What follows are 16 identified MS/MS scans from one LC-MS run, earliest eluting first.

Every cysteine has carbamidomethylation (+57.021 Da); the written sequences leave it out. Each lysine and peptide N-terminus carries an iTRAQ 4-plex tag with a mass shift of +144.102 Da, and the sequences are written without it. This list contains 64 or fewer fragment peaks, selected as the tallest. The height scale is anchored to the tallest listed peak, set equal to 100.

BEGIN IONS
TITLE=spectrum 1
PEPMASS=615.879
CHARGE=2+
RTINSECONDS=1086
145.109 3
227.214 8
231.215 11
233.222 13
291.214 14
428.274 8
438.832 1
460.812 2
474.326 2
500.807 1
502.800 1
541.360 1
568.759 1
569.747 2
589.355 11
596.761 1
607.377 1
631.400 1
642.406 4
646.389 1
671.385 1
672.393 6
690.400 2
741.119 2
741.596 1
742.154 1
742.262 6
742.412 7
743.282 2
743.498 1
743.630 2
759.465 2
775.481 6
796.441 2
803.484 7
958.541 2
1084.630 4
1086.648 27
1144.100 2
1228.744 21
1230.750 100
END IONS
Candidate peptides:
  GKDTLHK [0.99]
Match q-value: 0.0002
Fragment assignments: 1230.750 -> prec+ | 291.214 -> y1+ | 589.355 -> b3+ | 428.274 -> y2+ | 803.484 -> b5+ | 672.393 -> b4-H2O+ | 642.406 -> y4+ | 145.109 -> intact tag | 690.400 -> b4+ | 474.326 -> b2+ | 541.360 -> y3+

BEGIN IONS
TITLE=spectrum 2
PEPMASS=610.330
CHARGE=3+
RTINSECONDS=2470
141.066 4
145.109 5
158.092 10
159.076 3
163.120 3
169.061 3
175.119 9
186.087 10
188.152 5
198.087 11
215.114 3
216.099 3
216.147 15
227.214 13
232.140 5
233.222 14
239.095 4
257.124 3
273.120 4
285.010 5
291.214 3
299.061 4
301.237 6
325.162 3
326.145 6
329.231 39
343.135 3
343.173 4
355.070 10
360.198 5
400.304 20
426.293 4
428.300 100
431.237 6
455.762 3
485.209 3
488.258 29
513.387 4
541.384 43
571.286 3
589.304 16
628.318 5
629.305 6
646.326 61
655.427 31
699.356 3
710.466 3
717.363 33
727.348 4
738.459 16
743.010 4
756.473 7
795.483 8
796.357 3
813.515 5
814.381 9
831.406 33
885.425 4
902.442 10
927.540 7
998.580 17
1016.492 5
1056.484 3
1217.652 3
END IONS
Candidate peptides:
  ALVINTGNANAGTGAQGR [0.99]
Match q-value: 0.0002
Fragment assignments: 428.300 -> b3+ | 646.326 -> y7+ | 541.384 -> b4+ | 329.231 -> b2+ | 717.363 -> y8+ | 831.406 -> y9+ | 655.427 -> b5+ | 488.258 -> y5+ | 400.304 -> a3+ | 998.580 -> b9+ | 589.304 -> y6+ | 738.459 -> b6-H2O+ | 216.147 -> b1+ | 198.087 -> internal NT-H2O | 186.087 -> internal NA | 902.442 -> y10+ | 158.092 -> y1-NH3+ | 814.381 -> y9-NH3+ | 175.119 -> y1+ | 795.483 -> b7-H2O+ | 927.540 -> b8+ | 756.473 -> b6+ | 629.305 -> y7-NH3+ | 431.237 -> y4+ | 301.237 -> a2+ | 232.140 -> y2+ | 188.152 -> a1+ | 145.109 -> intact tag | 628.318 -> y7-H2O+ | 1016.492 -> y11+ | 360.198 -> y3+ | 273.120 -> internal NTG | 141.066 -> internal TG-H2O | 343.173 -> y3-NH3+ | 885.425 -> y10-NH3+ | 513.387 -> a4+ | 159.076 -> internal TG | 216.099 -> internal NT | 699.356 -> y8-H2O+ | 1056.484 -> y12-NH3+ | 257.124 -> internal ANA | 215.114 -> y2-NH3+

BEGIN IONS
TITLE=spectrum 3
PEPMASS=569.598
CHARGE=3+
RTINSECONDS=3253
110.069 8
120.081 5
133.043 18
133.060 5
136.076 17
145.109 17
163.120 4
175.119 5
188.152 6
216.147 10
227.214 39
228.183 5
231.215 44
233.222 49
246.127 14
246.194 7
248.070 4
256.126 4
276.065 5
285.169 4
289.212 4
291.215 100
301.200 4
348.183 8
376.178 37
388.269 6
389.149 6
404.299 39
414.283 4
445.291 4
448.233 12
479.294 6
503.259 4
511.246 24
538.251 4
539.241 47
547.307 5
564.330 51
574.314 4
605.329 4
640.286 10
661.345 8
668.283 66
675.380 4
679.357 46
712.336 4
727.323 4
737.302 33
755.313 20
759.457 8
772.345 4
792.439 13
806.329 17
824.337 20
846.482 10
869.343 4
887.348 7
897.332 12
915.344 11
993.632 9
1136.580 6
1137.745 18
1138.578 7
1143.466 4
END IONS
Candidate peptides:
  ACYESCLDCIK [0.99]
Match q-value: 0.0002
Fragment assignments: 291.215 -> y1+ | 668.283 -> b4+ | 564.330 -> y3+ | 539.241 -> b3+ | 679.357 -> y4+ | 404.299 -> y2+ | 376.178 -> b2+ | 737.302 -> b5-H2O+ | 511.246 -> a3+ | 755.313 -> b5+ | 133.043 -> immonium C(cam) | 136.076 -> immonium Y | 145.109 -> intact tag | 792.439 -> y5+ | 897.332 -> b6-H2O+ | 915.344 -> b6+ | 640.286 -> a4+ | 216.147 -> b1+ | 661.345 -> y4-H2O+ | 348.183 -> a2+ | 887.348 -> a6+ | 188.152 -> a1+ | 389.149 -> internal CLD | 547.307 -> y3-NH3+ | 276.065 -> internal DC | 248.070 -> internal SC | 1143.466 -> b8+ | 727.323 -> a5+

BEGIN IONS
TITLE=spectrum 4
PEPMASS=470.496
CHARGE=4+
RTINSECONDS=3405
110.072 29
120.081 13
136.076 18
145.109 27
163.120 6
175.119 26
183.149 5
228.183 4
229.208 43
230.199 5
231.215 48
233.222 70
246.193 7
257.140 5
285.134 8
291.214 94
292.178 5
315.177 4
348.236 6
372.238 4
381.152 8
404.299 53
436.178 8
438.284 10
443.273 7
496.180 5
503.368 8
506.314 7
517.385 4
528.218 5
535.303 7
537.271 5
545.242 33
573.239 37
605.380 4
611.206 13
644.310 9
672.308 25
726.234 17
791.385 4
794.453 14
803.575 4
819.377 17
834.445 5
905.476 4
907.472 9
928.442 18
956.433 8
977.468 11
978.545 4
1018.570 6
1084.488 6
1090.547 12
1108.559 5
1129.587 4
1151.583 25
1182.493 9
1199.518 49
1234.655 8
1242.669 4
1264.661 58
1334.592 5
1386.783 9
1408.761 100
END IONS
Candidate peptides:
  MCHVFHQDYIIK [0.99]
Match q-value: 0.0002
Fragment assignments: 291.214 -> y1+ | 404.299 -> y2+ | 1199.518 -> b8+ | 573.239 -> b3+ | 545.242 -> a3+ | 110.072 -> immonium H | 145.109 -> intact tag | 672.308 -> b4+ | 928.442 -> a6+ | 136.076 -> immonium Y | 819.377 -> b5+ | 120.081 -> immonium F | 644.310 -> a4+ | 1182.493 -> b8-NH3+ | 956.433 -> b6+ | 436.178 -> b2+ | 381.152 -> internal HQD | 1084.488 -> b7+ | 528.218 -> internal FHQD | 517.385 -> y3+ | 791.385 -> a5+

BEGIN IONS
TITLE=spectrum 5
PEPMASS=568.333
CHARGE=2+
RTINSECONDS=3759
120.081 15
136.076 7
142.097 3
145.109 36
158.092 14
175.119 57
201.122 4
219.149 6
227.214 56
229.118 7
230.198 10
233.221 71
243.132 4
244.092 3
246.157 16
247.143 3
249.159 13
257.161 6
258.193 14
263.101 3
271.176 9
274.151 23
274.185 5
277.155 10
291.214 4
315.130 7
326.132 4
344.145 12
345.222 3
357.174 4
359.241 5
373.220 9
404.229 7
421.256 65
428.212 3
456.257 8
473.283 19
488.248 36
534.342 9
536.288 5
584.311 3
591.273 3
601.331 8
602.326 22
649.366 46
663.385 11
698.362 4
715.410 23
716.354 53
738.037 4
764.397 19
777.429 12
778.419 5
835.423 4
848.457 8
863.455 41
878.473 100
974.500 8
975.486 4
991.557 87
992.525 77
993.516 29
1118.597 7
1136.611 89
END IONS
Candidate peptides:
  LYIENALR [0.99]
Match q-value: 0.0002
Fragment assignments: 878.473 -> y7+ | 421.256 -> b2+ | 175.119 -> y1+ | 145.109 -> intact tag | 715.410 -> y6+ | 602.326 -> y5+ | 473.283 -> y4+ | 258.193 -> b1+ | 158.092 -> y1-NH3+ | 777.429 -> b5+ | 663.385 -> b4+ | 230.198 -> a1+ | 534.342 -> b3+ | 271.176 -> y2-NH3+ | 848.457 -> b6+ | 456.257 -> y4-NH3+ | 315.130 -> internal ENA | 136.076 -> immonium Y | 359.241 -> y3+ | 357.174 -> internal IEN | 584.311 -> y5-H2O+ | 428.212 -> internal IENA
Likely also present: EVDLDFVR (2+), giving 274.185 -> y2+ | 373.220 -> b2+ | 488.248 -> b3+ | 601.331 -> b4+ | 649.366 -> y5+ | 716.354 -> b5+ | 764.397 -> y6+

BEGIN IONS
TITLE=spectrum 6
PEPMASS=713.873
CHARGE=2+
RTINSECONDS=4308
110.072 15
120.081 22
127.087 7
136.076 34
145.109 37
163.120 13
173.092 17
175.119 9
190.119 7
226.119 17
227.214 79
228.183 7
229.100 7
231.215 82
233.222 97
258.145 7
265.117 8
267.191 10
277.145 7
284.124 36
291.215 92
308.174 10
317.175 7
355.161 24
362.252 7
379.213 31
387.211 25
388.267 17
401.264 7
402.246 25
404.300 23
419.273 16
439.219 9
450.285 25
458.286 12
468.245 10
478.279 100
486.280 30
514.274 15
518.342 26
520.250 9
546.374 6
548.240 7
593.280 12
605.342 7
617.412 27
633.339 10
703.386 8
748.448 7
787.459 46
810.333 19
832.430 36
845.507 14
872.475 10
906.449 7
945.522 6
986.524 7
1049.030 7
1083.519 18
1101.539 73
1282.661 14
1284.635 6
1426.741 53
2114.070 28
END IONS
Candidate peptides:
  CGWFDAAALK [0.90]
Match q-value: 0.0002 | Protein: Adenylosuccinate synthetase (purA, Q5F9J5) | Position in protein: 309-318 | Taxon: Neisseria gonorrhoeae
Fragment assignments: 291.215 -> y1+ | 1426.741 -> prec+ | 145.109 -> intact tag | 617.412 -> y5+ | 404.300 -> y2+ | 120.081 -> immonium F | 810.333 -> b5+ | 520.250 -> a3+ | 548.240 -> b3+ | 277.145 -> a1+ | 546.374 -> y4+

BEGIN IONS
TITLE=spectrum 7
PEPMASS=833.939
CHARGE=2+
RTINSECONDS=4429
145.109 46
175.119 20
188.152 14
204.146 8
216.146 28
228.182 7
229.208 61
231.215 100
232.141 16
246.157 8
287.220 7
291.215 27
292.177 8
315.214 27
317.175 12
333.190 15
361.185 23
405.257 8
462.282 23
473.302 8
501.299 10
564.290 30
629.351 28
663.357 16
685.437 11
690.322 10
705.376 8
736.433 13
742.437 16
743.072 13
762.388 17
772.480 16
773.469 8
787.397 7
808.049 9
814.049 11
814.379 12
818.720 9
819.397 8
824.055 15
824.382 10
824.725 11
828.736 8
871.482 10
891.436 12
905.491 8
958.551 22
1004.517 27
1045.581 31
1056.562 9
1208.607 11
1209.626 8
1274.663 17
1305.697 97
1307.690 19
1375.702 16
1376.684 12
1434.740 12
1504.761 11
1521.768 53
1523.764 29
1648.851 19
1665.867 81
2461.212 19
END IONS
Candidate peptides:
  FTGNVLEISGMAQR [0.90]
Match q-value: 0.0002
Fragment assignments: 145.109 -> intact tag | 564.290 -> b4+ | 1004.517 -> y9+ | 175.119 -> y1+ | 762.388 -> y7+ | 1274.663 -> y12+ | 1375.702 -> y13+ | 663.357 -> b5+ | 891.436 -> y8+ | 905.491 -> b7+ | 292.177 -> b1+
Likely also present: SEPYSWSGAVLVAR (2+), giving 246.157 -> y2+ | 361.185 -> b2+ | 685.437 -> y7+ | 958.551 -> y9+ | 1045.581 -> y10+ | 1305.697 -> y12+ | 1434.740 -> y13+

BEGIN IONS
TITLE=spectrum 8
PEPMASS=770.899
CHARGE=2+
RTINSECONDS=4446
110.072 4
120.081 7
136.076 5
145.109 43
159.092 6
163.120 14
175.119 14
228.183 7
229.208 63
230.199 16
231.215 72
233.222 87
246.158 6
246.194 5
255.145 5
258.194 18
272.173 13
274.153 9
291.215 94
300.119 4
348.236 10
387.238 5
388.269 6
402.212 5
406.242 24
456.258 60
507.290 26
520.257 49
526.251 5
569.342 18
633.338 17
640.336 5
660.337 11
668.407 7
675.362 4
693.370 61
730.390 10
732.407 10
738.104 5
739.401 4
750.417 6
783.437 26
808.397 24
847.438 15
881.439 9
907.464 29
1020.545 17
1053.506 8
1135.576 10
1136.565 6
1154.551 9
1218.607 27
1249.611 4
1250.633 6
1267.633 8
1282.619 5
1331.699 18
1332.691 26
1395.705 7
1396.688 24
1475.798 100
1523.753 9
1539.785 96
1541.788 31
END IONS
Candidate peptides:
  LM[Oxidation]DIVDWTDK with an M+1 precursor [0.90]
Fragment assignments: 291.215 -> y1+ | 693.370 -> y4+ | 456.258 -> b3-CH4SO+ | 520.257 -> b3+ | 145.109 -> intact tag | 907.464 -> y6+ | 1218.607 -> y9-CH4SO+ | 507.290 -> y3+ | 783.437 -> b6-CH4SO+ | 406.242 -> y2+ | 808.397 -> y5+ | 569.342 -> b4-CH4SO+ | 258.194 -> b1+ | 1020.545 -> y7+ | 633.338 -> b4+ | 230.199 -> a1+ | 847.438 -> b6+ | 732.407 -> b5+ | 1135.576 -> y8+ | 668.407 -> b5-CH4SO+ | 159.092 -> immonium W | 1282.619 -> y9+ | 675.362 -> y4-H2O+

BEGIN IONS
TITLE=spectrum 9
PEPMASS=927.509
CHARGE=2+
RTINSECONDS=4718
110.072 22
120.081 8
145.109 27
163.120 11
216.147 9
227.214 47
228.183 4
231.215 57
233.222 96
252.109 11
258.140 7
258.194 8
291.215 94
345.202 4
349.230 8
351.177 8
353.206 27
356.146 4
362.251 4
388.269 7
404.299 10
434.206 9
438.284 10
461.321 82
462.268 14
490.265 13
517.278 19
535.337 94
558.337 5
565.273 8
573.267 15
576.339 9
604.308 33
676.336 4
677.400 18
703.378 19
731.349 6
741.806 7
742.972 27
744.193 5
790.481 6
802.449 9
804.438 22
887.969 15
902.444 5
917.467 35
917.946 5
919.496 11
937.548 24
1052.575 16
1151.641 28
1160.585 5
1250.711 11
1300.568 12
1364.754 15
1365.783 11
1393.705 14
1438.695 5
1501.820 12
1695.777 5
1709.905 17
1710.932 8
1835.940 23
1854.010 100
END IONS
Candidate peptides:
  AHHNVVDFLTDGLK [0.99]
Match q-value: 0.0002 | Protein: Glutamine--fructose-6-phosphate aminotransferase [isomerizing] (glmS, Q5F584) | Position in protein: 10-23 | Taxon: Neisseria gonorrhoeae
Fragment assignments: 1854.010 -> prec+ | 291.215 -> y1+ | 461.321 -> y3+ | 917.467 -> b7+ | 604.308 -> b4+ | 1151.641 -> y9+ | 353.206 -> b2+ | 145.109 -> intact tag | 937.548 -> y7+ | 110.072 -> immonium H | 703.378 -> b5+ | 677.400 -> y5+ | 1052.575 -> y8+ | 1364.754 -> y11+ | 462.268 -> a3+ | 1393.705 -> b11+ | 490.265 -> b3+ | 1501.820 -> y12+ | 252.109 -> internal HN | 1250.711 -> y10+ | 404.299 -> y2+ | 802.449 -> b6+ | 216.147 -> b1+ | 351.177 -> internal HNV | 120.081 -> immonium F | 790.481 -> y6+ | 558.337 -> y4-H2O+

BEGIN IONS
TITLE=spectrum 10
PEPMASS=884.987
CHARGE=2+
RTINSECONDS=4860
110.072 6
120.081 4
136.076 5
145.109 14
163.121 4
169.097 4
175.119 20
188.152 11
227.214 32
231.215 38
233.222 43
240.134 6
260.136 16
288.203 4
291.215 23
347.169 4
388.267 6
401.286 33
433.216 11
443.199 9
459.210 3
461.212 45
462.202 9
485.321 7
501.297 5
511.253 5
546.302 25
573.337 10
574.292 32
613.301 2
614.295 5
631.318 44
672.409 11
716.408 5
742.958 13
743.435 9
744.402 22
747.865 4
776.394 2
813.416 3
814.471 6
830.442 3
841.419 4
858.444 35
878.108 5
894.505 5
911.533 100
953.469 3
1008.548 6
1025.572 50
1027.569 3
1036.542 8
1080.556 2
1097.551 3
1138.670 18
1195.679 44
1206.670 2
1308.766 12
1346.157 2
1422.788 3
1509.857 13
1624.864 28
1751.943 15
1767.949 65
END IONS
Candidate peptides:
  DSNLGLNPAAVGDLIR [0.99]
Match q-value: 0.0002 | Protein: Ribosome-recycling factor (frr, Q5F5X3) | Position in protein: 84-99 | Taxon: Neisseria gonorrhoeae
Fragment assignments: 911.533 -> y9+ | 1025.572 -> y10+ | 461.212 -> b3+ | 1195.679 -> y12+ | 631.318 -> b5+ | 858.444 -> b7+ | 401.286 -> y3+ | 574.292 -> b4+ | 546.302 -> a4+ | 744.402 -> b6+ | 175.119 -> y1+ | 1138.670 -> y11+ | 260.136 -> b1+ | 145.109 -> intact tag | 1509.857 -> y15+ | 1308.766 -> y13+ | 433.216 -> a3+ | 672.409 -> y6+ | 573.337 -> y5+ | 443.199 -> b3-H2O+ | 743.435 -> y7+ | 1008.548 -> y10-NH3+ | 240.134 -> internal PAA | 814.471 -> y8+ | 716.408 -> a6+ | 511.253 -> internal PAAVGD | 614.295 -> b5-NH3+ | 894.505 -> y9-NH3+ | 347.169 -> b2+ | 288.203 -> y2+ | 841.419 -> b7-NH3+ | 169.097 -> internal PA | 1080.556 -> b10-NH3+ | 613.301 -> b5-H2O+

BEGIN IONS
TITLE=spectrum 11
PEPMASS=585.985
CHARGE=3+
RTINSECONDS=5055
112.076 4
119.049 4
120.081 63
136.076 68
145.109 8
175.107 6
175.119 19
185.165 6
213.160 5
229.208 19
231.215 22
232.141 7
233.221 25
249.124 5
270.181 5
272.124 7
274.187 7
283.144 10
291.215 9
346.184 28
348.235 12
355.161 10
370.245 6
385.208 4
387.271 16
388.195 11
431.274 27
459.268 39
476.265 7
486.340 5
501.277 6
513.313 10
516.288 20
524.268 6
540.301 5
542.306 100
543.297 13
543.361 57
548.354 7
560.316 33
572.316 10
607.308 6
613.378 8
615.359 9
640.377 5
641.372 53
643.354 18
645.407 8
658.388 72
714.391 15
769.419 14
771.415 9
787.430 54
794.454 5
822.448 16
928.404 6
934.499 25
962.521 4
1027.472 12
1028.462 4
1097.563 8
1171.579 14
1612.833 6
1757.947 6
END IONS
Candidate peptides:
  M[Oxidation]LAMLDEFPSLGK [0.85]
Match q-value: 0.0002 | Protein: TraG (traG, D5K9J8) | Position in protein: 438-450 | Taxon: Neisseria gonorrhoeae
Fragment assignments: 120.081 -> immonium F | 348.235 -> y2+ | 771.415 -> b6-CH4SO+ | 291.215 -> y1+ | 645.407 -> y5+ | 145.109 -> intact tag | 274.187 -> y1-NH3+ | 548.354 -> y4+ | 476.265 -> b3+ | 607.308 -> b4+

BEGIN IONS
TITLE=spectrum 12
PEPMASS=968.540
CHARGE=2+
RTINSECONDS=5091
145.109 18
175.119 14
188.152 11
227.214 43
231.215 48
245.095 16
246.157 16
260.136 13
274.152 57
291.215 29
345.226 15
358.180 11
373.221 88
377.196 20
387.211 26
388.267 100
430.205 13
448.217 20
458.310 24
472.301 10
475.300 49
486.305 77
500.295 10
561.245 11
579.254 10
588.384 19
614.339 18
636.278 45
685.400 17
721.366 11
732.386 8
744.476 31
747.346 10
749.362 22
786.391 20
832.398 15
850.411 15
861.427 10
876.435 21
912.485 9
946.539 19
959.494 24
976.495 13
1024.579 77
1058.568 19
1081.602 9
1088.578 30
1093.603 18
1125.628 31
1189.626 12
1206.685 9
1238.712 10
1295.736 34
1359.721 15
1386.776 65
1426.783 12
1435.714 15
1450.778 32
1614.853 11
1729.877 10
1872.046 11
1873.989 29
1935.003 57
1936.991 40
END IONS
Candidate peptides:
  EVLPM[Oxidation]LFSDGVISPK [0.99]
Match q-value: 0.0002
Fragment assignments: 388.267 -> y2+ | 373.221 -> b2+ | 486.305 -> b3+ | 1386.776 -> y12-CH4SO+ | 274.152 -> b1+ | 475.300 -> y3+ | 1450.778 -> y12+ | 744.476 -> y6+ | 291.215 -> y1+ | 458.310 -> a3+ | 588.384 -> y4+ | 946.539 -> y8+ | 145.109 -> intact tag | 1093.603 -> y9+ | 246.157 -> a1+ | 345.226 -> a2+ | 358.180 -> internal LPM[Oxidation] | 1206.685 -> y10+
Likely also present: AGNLNFDVVIASPDAMR (2+), giving 175.119 -> y1+ | 377.196 -> y3+ | 387.211 -> b3+ | 500.295 -> b4+ | 614.339 -> b5+ | 747.346 -> y7+ | 876.435 -> b7+ | 959.494 -> y9+ | 1058.568 -> y10+

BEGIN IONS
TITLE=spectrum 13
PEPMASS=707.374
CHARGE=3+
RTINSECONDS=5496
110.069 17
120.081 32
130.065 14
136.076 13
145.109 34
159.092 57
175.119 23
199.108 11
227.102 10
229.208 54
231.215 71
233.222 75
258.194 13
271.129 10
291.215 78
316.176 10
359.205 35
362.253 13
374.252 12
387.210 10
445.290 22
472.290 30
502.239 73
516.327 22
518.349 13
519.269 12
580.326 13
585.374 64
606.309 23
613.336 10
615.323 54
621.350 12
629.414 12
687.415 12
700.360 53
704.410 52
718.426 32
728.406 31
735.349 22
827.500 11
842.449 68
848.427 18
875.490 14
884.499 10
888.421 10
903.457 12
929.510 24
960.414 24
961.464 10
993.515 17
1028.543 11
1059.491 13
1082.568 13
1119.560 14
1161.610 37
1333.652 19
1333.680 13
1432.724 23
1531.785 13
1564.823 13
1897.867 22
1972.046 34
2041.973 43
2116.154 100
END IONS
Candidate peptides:
  GNADLLNWVNGEIAAM[Oxidation]K [0.98]
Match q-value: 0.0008
Fragment assignments: 291.215 -> y1+ | 502.239 -> b4+ | 842.449 -> b7+ | 159.092 -> immonium W | 615.323 -> b5+ | 145.109 -> intact tag | 728.406 -> b6+ | 445.290 -> y3-CH4SO+ | 516.327 -> y4-CH4SO+ | 993.515 -> y8+ | 580.326 -> y4+ | 374.252 -> y2-CH4SO+ | 629.414 -> y5-CH4SO+ | 316.176 -> b2+ | 387.210 -> b3+

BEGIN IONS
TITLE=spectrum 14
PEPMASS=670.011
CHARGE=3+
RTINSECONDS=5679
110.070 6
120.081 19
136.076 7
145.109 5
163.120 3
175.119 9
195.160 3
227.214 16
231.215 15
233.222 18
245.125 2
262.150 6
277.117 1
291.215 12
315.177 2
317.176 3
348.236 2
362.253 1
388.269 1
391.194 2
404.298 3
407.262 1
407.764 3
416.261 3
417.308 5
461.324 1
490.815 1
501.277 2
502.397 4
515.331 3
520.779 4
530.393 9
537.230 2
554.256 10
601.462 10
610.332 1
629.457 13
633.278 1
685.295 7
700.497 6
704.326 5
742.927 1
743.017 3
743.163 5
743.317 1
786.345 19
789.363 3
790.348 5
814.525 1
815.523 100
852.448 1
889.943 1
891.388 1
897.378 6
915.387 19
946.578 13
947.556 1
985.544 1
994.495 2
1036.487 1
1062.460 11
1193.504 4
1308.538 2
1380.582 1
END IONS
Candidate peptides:
  KLVADMFETMYESR [0.99]
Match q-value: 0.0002 | Protein: Peptide deformylase (def, Q5F5P6) | Position in protein: 30-43 | Taxon: Neisseria gonorrhoeae
Fragment assignments: 815.523 -> b5+ | 120.081 -> immonium F | 786.345 -> y6+ | 915.387 -> y7+ | 946.578 -> b6+ | 629.457 -> b3+ | 1062.460 -> y8+ | 601.462 -> a3+ | 554.256 -> y4+ | 530.393 -> b2+ | 175.119 -> y1+ | 685.295 -> y5+ | 136.076 -> immonium Y | 262.150 -> y2+ | 700.497 -> b4+ | 897.378 -> y7-H2O+ | 145.109 -> intact tag | 417.308 -> b1+ | 502.397 -> a2+ | 1193.504 -> y9+ | 391.194 -> y3+ | 245.125 -> y2-NH3+ | 537.230 -> y4-NH3+ | 1308.538 -> y10+ | 277.117 -> internal FE

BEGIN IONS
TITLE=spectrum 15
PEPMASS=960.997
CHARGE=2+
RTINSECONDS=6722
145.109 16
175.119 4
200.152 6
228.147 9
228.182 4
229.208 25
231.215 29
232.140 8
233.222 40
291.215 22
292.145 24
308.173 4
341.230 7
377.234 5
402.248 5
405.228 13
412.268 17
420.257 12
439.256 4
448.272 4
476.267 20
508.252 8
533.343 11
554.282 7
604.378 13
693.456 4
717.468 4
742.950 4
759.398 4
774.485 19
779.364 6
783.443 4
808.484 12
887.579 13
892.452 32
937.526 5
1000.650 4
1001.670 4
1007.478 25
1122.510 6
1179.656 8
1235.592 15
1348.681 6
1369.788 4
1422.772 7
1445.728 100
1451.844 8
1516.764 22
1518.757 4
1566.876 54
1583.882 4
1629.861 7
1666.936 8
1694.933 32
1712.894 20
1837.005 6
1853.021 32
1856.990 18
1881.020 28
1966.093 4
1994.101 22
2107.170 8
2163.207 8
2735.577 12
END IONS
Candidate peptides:
  M[Oxidation]IAPILDDIAAEFEGR [0.99]
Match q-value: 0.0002 | Protein: Thioredoxin (trxA, A0A1D3F2Q0) | Position in protein: 39-54 | Taxon: Neisseria gonorrhoeae
Fragment assignments: 1445.728 -> y13+ | 892.452 -> y8+ | 1007.478 -> y9+ | 292.145 -> b1+ | 1516.764 -> y14+ | 476.267 -> b3+ | 412.268 -> b3-CH4SO+ | 145.109 -> intact tag | 1235.592 -> y11+ | 405.228 -> b2+ | 232.140 -> y2+ | 508.252 -> y4+ | 1629.861 -> y15+ | 554.282 -> internal PILDD | 341.230 -> b2-CH4SO+ | 1348.681 -> y12+ | 779.364 -> y7+ | 1122.510 -> y10+ | 377.234 -> a2+ | 448.272 -> a3+ | 175.119 -> y1+ | 439.256 -> internal PILD
Likely also present: YLKDELEKDQWLLGLALEK (3+), giving 291.215 -> y1+ | 420.257 -> y2+ | 533.343 -> y3+ | 604.378 -> y4+ | 693.456 -> b3+ | 717.468 -> y5+ | 774.485 -> y6+ | 808.484 -> b4+ | 937.526 -> b5+ | 1000.650 -> y8+ | 1179.656 -> b7+ | 1451.844 -> b8+ | 1566.876 -> b9+ | 1694.933 -> b10+ | 1881.020 -> b11+ | 1994.101 -> b12+ | 2107.170 -> b13+

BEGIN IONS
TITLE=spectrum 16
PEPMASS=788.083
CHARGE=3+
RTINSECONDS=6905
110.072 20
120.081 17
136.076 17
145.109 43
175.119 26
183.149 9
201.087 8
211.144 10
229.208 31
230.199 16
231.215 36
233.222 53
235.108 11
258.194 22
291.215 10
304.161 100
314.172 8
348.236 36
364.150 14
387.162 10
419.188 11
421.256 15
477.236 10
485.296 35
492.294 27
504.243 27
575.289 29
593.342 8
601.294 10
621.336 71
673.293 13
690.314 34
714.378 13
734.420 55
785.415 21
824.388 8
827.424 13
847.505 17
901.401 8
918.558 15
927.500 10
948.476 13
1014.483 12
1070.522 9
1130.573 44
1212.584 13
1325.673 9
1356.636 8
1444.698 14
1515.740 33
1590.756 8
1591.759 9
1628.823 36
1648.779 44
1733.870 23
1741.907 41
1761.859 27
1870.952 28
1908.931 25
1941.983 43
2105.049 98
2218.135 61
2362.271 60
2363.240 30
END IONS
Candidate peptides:
  IYAELLAAGADVLLDDRDER [0.99]
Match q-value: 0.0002 | Protein: Proline--tRNA ligase (proS, Q5F938) | Position in protein: 494-513 | Taxon: Neisseria gonorrhoeae
Fragment assignments: 304.161 -> y2+ | 2105.049 -> y19+ | 621.336 -> b4+ | 734.420 -> b5+ | 1130.573 -> y9+ | 145.109 -> intact tag | 1941.983 -> y18+ | 1741.907 -> y16+ | 1628.823 -> y15+ | 690.314 -> y5+ | 1515.740 -> y14+ | 575.289 -> y4+ | 1870.952 -> y17+ | 492.294 -> b3+ | 175.119 -> y1+ | 258.194 -> b1+ | 847.505 -> b6+ | 136.076 -> immonium Y | 230.199 -> a1+ | 421.256 -> b2+ | 364.150 -> internal YAE | 1444.698 -> y13+ | 673.293 -> y5-NH3+ | 1014.483 -> y8-NH3+ | 419.188 -> y3+ | 235.108 -> internal YA | 387.162 -> internal DDR | 477.236 -> internal YAEL | 593.342 -> a4+ | 314.172 -> internal AEL | 1356.636 -> y12-NH3+ | 201.087 -> internal AE | 901.401 -> y7-NH3+
Likely also present: TEEPIAYLHGGYDGIFPLVEEALHGK (4+), giving 291.215 -> y1+ | 348.236 -> y2+ | 485.296 -> y3+ | 504.243 -> b3+ | 601.294 -> b4+ | 714.378 -> b5+ | 785.415 -> b6+ | 927.500 -> y7+ | 948.476 -> b7+ | 1590.756 -> b13+

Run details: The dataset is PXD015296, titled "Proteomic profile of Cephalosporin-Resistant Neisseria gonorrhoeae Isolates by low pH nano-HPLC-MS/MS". The sample was taken from Neisseria gonorrhoeae. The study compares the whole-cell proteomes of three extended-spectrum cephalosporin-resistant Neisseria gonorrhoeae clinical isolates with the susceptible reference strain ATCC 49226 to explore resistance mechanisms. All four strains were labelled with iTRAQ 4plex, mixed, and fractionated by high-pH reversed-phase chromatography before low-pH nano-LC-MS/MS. Cells grown 20 h on GC agar, lysed in urea/SDS with sonication, reduced, alkylated, acetone-precipitated, trypsin-digested, iTRAQ 4plex labelled and pooled; high-pH RP fractionation into 12 fractions; nano-LC C18 on Q Exactive. Sample details: material: cells; medium: GC agar; time: 20 h growth; extract: whole-cell lysate, tryptic peptides; itraq channels: reference strain ATCC 49226 (114) and three cephalosporin-resistant clinical isolates (115, 116, 117). The proteins underwent trypsin digestion. Analysis was carried out on Q Exactive.